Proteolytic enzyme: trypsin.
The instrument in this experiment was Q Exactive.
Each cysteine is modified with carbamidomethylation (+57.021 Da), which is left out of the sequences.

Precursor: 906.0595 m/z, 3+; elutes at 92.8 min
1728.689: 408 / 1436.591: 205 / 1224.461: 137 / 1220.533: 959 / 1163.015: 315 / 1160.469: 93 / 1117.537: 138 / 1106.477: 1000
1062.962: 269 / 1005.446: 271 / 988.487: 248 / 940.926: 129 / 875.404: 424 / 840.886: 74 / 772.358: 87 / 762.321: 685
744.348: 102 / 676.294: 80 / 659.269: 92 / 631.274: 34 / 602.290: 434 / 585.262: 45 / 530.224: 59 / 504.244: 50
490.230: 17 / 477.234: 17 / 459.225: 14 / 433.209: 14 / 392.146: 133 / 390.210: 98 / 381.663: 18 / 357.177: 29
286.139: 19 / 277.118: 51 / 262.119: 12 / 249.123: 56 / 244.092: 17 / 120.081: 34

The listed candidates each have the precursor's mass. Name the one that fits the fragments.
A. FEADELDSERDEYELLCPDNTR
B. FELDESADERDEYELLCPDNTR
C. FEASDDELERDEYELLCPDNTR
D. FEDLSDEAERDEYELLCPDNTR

Best fit: D

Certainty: 99%
Fragment assignments:
mz,ion
120.081,F immonium
249.123,a2
277.118,b2
381.663,y6 2+
390.210,y3
392.146,b3
530.224,internal-ERDE
585.262,y5-NH3
602.290,y5
762.321,y6
840.886,y13 2+
875.404,y7
940.926,y15 2+
988.487,y8
1005.446,y16 2+
1062.962,y17 2+
1106.477,b18 2+
1117.537,y9
1163.015,y19 2+
1220.533,y20 2+
1436.591,b12
1728.689,b14